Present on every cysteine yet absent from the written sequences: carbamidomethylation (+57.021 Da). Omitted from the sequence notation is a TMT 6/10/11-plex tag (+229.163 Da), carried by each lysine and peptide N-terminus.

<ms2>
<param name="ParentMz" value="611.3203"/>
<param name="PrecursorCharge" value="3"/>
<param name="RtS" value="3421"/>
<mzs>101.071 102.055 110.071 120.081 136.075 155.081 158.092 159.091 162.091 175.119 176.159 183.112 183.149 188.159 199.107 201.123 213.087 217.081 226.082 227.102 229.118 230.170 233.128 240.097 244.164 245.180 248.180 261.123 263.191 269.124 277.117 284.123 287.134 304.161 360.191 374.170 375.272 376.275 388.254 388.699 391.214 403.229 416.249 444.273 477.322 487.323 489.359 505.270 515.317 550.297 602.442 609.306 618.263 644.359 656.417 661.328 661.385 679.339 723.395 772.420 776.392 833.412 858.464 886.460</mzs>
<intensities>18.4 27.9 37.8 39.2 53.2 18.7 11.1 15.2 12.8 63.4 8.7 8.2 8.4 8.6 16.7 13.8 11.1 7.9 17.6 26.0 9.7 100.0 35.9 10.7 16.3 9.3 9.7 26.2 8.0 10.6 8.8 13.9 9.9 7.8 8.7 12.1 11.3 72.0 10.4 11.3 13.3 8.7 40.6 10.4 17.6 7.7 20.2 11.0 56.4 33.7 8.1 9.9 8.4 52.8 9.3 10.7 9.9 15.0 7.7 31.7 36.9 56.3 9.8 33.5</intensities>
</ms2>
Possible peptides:
1. WVEQNLGPEFVER, 99%
PTMs: only the fixed ones | Calculated monoisotopic mass: 1830.9467 Da | Mass error: -4.2 ppm | Intensity explained: 62% | Bond coverage: 12 of 12 | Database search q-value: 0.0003 | Source protein: 5'(3')-deoxyribonucleotidase, cytosolic type (Nt5c, Q9JM14) | Position in protein: 117-129 | Species: Mus musculus | Observed mass: 1830.939 Da | Order not fixed by the main ion series: none
Peak annotations: 101.071 -> immonium Q | 102.055 -> immonium E | 120.081 -> immonium F | 155.081 -> internal GP | 158.092 -> y(1)-NH3 | 159.091 -> immonium W | 175.119 -> y(1) | 199.107 -> internal PE-CO | 201.123 -> internal VE-CO | 227.102 -> internal PE | 229.118 -> internal VE | 230.170 -> intact tag | 277.117 -> internal EF | 284.123 -> internal GPE | 287.134 -> y(2)-NH3 | 304.161 -> y(2) | 374.170 -> internal PEF | 388.254 -> a(1) | 388.699 -> y(6)++ | 403.229 -> y(3) | 416.249 -> b(1) | 487.323 -> a(2) | 515.317 -> b(2) | 550.297 -> y(4) | 644.359 -> b(3) | 661.328 -> y(5)-H2O | 679.339 -> y(5) | 772.420 -> b(4) | 776.392 -> y(6) | 833.412 -> y(7) | 858.464 -> a(5) | 886.460 -> b(5)

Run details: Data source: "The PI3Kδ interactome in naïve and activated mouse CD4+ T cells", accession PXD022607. Sample from Mus musculus. Sample conditions: material: CD4+ T cell blasts; extract: streptavidin affinity purification; mixed: p110δ-AviTag vs control pull-down, unstimulated vs TCR-stimulated. Cleavage enzyme: trypsin. Which instrument and fragmentation? Q Exactive Plus and HCD.